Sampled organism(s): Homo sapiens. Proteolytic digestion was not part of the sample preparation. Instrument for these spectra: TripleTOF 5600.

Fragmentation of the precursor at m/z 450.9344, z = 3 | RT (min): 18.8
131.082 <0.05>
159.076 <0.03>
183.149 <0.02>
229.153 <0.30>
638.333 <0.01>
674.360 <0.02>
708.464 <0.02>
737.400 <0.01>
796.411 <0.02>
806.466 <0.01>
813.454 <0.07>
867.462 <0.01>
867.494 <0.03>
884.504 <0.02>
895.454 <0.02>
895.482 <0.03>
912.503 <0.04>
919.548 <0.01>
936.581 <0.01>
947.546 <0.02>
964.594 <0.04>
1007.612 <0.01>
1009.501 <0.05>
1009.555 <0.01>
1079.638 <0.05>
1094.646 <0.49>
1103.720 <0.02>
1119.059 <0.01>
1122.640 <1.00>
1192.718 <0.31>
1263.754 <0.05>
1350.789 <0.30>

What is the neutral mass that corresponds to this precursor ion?
1349.781 Da. Working: subtract the proton mass 1.00728 from the m/z, then multiply by 3.

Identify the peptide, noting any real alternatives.
SALDRGGRVPLPI (0.99)

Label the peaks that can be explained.
229.15  y2
1079.64  y10
1192.72  y11
1263.75  y12
159.08  b2
912.50  b9
1009.56  b10
1122.64  b11
796.41  b8-NH3
895.48  b9-NH3
131.08  a2
884.50  a9
1094.65  a11
1350.79  precursor